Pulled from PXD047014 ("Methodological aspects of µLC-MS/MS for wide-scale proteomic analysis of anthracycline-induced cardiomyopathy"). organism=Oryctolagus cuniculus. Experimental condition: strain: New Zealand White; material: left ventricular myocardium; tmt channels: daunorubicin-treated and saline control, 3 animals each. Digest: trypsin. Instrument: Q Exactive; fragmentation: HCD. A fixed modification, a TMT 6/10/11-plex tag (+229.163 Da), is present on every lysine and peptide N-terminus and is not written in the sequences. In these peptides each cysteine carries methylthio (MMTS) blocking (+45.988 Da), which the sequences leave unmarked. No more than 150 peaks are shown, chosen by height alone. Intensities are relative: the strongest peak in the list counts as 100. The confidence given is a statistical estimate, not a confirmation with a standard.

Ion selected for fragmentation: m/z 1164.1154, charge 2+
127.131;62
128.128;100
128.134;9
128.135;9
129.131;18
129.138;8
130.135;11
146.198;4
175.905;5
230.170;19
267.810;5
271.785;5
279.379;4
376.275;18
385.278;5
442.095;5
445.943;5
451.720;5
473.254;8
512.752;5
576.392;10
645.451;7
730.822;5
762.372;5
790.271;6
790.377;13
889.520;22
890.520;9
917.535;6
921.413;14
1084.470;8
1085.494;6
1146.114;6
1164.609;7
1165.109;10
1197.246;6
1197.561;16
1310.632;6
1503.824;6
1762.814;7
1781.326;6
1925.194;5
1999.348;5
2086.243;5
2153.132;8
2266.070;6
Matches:
1. GGETSEMYLIQPESSIK	0.99
PTMs: only the fixed ones
Formula: C96[13C]8H169N21[15N]2O34S
Precursor error: +1.3 ppm
Bonds covered: 9 of 16
Species: Oryctolagus cuniculus
Measured neutral mass: 2326.216 Da
Stretches of unproven order: G1-E3, T4-E6, P12-S14, S15-I16
Matched peaks: 127.131 [tag reporter], 128.128 [tag reporter], 128.134 [tag reporter], 128.135 [tag reporter], 129.131 [tag reporter], 129.138 [tag reporter], 130.135 [tag reporter], 230.170 [tag ion], 376.275 [y1], 473.254 [b3], 576.392 [y3], 790.377 [b6], 889.520 [y6], 890.520 [y6 isotope], 921.413 [b7], 1084.470 [b8], 1197.561 [b9], 1310.632 [b10]